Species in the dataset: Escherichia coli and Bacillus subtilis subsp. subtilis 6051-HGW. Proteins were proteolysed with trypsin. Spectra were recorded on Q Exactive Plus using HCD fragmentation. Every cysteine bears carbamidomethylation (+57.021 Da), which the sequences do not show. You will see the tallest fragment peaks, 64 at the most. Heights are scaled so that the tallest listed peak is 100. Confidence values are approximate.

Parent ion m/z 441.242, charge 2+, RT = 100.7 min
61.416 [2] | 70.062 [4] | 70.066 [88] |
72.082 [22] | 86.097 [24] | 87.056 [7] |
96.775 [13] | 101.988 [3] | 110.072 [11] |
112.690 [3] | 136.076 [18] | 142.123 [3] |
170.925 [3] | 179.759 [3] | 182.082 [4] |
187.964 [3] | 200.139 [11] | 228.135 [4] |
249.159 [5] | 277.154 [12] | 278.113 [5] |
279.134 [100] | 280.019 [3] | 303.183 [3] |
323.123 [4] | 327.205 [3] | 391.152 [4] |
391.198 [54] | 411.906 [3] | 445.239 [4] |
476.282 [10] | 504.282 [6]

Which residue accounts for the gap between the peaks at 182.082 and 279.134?
For a gap of 97.052, the match is proline (P), with residue mass 97.053.

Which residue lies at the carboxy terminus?
Tyrosine [Y].

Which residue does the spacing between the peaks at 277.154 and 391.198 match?
The distance between the peaks is 114.044, which fits the residue mass of asparagine (N), 114.043.

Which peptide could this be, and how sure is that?
LYNIVPY (prob. 0.95)

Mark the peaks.
182.082 -> y1, 279.134 -> y2, 277.154 -> b2, 391.198 -> b3, 504.282 -> b4, 249.159 -> a2, 200.139 -> int. NI-CO, 228.135 -> int. NI, 278.113 -> int. YN, 327.205 -> int. NIV, 70.066 -> immonium P, 72.082 -> immonium V, 86.097 -> immonium L/I, 87.056 -> immonium N, 136.076 -> immonium Y

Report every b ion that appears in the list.
b2, b3 and b4.

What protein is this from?
Serine hydroxymethyltransferase (glyA, Q8XA55, Escherichia coli), residues 139 to 145.

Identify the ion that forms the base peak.
m/z 279.134 is labelled y2, which refers to the last 2 residues (PY), charge 1+.

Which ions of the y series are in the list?
y1 and y2.